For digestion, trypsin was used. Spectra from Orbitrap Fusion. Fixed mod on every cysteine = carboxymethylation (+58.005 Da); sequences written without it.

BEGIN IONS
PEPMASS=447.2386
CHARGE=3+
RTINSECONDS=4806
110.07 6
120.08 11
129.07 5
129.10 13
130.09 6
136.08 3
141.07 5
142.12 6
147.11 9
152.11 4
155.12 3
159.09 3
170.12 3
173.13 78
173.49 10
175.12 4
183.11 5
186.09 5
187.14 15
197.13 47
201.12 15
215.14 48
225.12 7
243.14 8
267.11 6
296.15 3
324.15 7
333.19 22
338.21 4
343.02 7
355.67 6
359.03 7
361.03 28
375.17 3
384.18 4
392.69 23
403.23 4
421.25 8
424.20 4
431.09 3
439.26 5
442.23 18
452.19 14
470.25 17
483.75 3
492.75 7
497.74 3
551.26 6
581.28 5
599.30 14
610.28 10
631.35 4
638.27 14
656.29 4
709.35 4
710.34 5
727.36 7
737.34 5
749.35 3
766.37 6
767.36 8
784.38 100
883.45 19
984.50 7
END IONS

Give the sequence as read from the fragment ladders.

The 3+ precursor at m/z 447.2386 corresponds to a neutral mass of 1338.694 Da.

Take water plus a proton (19.018) as the start and read the y series from the C-terminus:
y1 147.11: +128.09 = K
y2 333.19: +186.08 = W
y3 470.25: +137.06 = H
y4 599.30: +129.05 = E
y5 727.36: +128.06 = Q
y6 784.38: +57.02 = G
y7 883.45: +99.07 = V
y8 984.50: +101.05 = T
Remainder from the last y ion to MH+: 355.20 = a gap, left open

These steps get as far as [gap 355.20]TVGQEHWK, leaving the gaps open.

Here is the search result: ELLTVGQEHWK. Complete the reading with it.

ELL accounts for the 355.20 gap (calc. 355.211).
Its calculated mass is 1338.693 Da, and the precursor gives 1338.694.

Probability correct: 99%
Assignments:
* 784.38 = y6
* 173.13 = int. TV-28
* 215.14 = a2
* 392.69 = y6(2+)
* 333.19 = y2
* 883.45 = y7
* 442.23 = y7(2+)
* 470.25 = y3
* 201.12 = int. TV
* 599.30 = y4
* 452.19 = int. GQEH
* 129.10 = y1-18
* 147.11 = y1
* 767.36 = y6-17
* 243.14 = b2
* 492.75 = y8(2+)
* 324.15 = int. HW
* 225.12 = b2-18
* 984.50 = y8
* 727.36 = y5
* 766.37 = y6-18
* 355.67 = y5-17(2+)
* 267.11 = int. EH
* 110.07 = H immonium
* 130.09 = y1-17
* 439.26 = b4-18
* 183.11 = int. TV-18
* 581.28 = y4-18
* 186.09 = int. GQ
* 709.35 = y5-18
* 338.21 = b3-18
* 384.18 = y6-17(2+)
* 159.09 = W immonium
* 483.75 = y8-18(2+)
* 296.15 = int. HW-28